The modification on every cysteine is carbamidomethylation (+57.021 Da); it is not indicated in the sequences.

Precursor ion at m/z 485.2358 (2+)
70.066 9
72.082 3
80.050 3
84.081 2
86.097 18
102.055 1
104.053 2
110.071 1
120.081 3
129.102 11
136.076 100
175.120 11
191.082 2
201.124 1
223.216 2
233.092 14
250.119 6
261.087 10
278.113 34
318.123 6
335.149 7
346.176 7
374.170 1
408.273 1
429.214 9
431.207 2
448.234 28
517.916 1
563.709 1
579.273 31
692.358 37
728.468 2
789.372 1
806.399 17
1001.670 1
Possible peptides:
- YNLMLCR (confidence 99%)
Modifications: only the fixed ones | Molecular formula: C41H68N12O11S2 | Precursor mass error: -0.2 ppm | Bond coverage: 6 of 6 | Protein match: Small ribosomal subunit protein uS14 (rps14p, A0A060HH61) | Location: 37-43 | Protein's organism: Nitrososphaera viennensis | Measured neutral mass: 968.457 Da
Annotated peaks:
ion	m/z
imm(L/I)	86.097
imm(M)	104.053
imm(Y)	136.076
y1	175.120
a2	250.119
b2-NH3	261.087
b2	278.113
y2-NH3	318.123
y2	335.149
b3-NH3	374.170
y3-NH3	431.207
y3	448.234
y4	579.273
y5	692.358
y6-NH3	789.372
y6	806.399

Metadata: In terms of species, the sample is from Nitrososphaera viennensis EN76. The sample: strain: EN76; material: cells; treatment: copper limitation (TETA chelator); time: 13 days; extract: TRIzol protein extract. The digesting enzyme was trypsin. Note that the instrument was Q Exactive Plus. Where isotope peaks gave a fragment's charge, it was converted to its singly charged m/z.